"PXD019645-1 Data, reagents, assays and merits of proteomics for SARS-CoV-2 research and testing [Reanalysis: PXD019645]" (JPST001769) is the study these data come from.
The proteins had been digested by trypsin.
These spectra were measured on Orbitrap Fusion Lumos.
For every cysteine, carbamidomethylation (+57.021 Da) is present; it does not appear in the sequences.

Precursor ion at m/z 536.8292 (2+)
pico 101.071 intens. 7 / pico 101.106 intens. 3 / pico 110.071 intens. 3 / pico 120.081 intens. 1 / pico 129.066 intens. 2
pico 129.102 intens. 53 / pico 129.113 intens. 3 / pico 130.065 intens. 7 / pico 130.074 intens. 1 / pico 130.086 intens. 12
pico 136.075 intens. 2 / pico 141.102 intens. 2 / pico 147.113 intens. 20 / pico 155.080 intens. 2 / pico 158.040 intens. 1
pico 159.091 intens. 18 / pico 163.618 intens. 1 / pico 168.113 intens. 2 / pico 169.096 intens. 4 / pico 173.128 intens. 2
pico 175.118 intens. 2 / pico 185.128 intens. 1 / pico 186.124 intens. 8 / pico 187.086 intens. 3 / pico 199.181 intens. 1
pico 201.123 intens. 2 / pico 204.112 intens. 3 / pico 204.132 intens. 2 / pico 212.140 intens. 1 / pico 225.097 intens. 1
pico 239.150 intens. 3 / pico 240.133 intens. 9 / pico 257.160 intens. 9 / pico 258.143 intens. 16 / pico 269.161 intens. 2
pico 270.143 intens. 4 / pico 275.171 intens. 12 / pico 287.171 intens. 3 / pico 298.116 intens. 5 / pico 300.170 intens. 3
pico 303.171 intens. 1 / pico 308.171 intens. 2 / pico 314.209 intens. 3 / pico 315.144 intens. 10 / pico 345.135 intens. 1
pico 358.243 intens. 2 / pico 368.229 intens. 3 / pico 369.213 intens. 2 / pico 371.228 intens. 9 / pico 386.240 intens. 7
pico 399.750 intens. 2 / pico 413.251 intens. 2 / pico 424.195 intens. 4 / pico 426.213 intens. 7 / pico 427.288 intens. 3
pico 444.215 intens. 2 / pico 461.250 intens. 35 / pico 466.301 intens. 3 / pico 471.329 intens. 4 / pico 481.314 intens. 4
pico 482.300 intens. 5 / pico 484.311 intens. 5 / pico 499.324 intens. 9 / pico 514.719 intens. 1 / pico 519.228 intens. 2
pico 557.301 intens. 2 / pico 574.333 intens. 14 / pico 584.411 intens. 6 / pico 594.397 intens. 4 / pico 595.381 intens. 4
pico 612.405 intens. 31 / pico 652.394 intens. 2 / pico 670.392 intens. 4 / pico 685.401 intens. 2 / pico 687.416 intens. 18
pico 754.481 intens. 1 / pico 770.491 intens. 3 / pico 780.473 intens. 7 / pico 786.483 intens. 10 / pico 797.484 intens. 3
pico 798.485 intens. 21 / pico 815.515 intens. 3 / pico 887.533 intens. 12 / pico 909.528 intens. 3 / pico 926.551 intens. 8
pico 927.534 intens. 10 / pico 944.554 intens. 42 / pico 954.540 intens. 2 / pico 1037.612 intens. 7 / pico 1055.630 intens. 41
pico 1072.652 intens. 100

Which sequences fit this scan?
KGTVLIWQK - almost certain

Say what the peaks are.
m/z 101.071: imm(Q)
m/z 101.106: a1
m/z 129.102: y1-H2O
m/z 130.086: y1-NH3
m/z 147.113: y1
m/z 159.091: imm(W)
m/z 168.113: b2-H2O
m/z 169.096: b2-NH3
m/z 173.128: internal TV-CO
m/z 186.124: b2
m/z 201.123: internal TV
m/z 257.160: y2-H2O
m/z 258.143: y2-NH3
m/z 269.161: b3-H2O
m/z 270.143: b3-NH3
m/z 275.171: y2
m/z 287.171: b3
m/z 300.170: internal IW
m/z 314.209: internal TVL
m/z 315.144: internal WQ
m/z 358.243: a4
m/z 368.229: b4-H2O
m/z 369.213: b4-NH3
m/z 371.228: internal GTVL
m/z 386.240: b4
m/z 399.750: b7 2+
m/z 413.251: internal LIW
m/z 427.288: internal TVLI
m/z 461.250: y3
m/z 471.329: a5
m/z 481.314: b5-H2O
m/z 482.300: b5-NH3
m/z 499.324: b5
m/z 574.333: y4
m/z 584.411: a6
m/z 594.397: b6-H2O
m/z 595.381: b6-NH3
m/z 612.405: b6
m/z 670.392: y5-NH3
m/z 687.416: y5
m/z 770.491: a7
m/z 780.473: b7-H2O
m/z 786.483: y6
m/z 798.485: b7
m/z 887.533: y7
m/z 926.551: b8
m/z 927.534: y8-NH3
m/z 944.554: y8
m/z 1072.652: prec

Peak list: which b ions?
b2, b3, b4, b5, b6, b7 and b8.

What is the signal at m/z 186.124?
The peak at m/z 186.124 belongs to b2, i.e. the first 2 residues (KG), charge 1+.

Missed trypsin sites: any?
The peptide has 1, after K1.

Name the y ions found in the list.
y1, y2, y3, y4, y5, y6, y7 and y8.